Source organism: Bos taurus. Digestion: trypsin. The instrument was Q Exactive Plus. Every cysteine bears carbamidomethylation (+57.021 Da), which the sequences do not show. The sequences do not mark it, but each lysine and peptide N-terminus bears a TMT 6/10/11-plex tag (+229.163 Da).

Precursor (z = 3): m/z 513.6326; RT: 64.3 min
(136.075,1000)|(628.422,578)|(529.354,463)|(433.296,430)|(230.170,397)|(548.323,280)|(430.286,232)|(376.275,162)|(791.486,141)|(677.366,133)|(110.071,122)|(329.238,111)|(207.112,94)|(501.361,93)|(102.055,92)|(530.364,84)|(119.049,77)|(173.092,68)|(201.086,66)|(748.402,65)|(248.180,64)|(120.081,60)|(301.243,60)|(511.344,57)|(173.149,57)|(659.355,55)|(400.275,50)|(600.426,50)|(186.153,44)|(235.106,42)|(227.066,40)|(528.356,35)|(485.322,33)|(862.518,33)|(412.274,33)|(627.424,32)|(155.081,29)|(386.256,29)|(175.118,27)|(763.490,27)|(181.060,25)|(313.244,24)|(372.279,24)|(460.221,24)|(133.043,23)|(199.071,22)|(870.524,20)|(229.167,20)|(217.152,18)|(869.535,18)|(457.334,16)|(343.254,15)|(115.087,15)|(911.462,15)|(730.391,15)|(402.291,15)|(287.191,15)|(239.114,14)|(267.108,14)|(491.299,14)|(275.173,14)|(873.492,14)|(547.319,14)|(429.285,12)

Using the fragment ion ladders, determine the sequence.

Taking the precursor at m/z 513.6326 with its charge of 3+, we get a neutral mass of 1537.876 Da.

y series (read from the C-terminus; start 19.018, water plus a proton):
y1 376.275: +357.257 = K(+229.16)
y2 433.296: +57.021 = G
y3 548.323: +115.027 = D
y4 677.366: +129.043 = E
y5 748.402: +71.036 = A
y6 911.462: +163.060 = Y
Last y ion to MH+: 627.42 = a gap of unknown composition

b ions read from the N-terminal end; the starting point is a proton (1.007):
b1 329.238: +328.231 = V with the terminal +229.16
b2 430.286: +101.048 = T
b3 529.354: +99.068 = V
b4 628.422: +99.068 = V
b5 791.486: +163.064 = Y
b6 862.518: +71.032 = A

The matching peptide is VTVVYAEDGK; 1537.876 Da is its calculated mass.

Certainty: very high
Assigned peaks:
Imm-E: 102.06
Imm-Y: 136.08
int. AE-CO: 173.09
int. AE: 201.09
int. YA-CO: 207.11
y2++: 217.15
tag ion: 230.17
int. YA: 235.11
a1: 301.24
b1: 329.24
y1: 376.28
a2: 402.29
b2-H2O: 412.27
b2: 430.29
y2: 433.30
a3: 501.36
b3-H2O: 511.34
b3: 529.35
y3: 548.32
a4: 600.43
b4: 628.42
y4-H2O: 659.36
y4: 677.37
y5-H2O: 730.39
y5: 748.40
a5: 763.49
b5: 791.49
b6: 862.52
y6: 911.46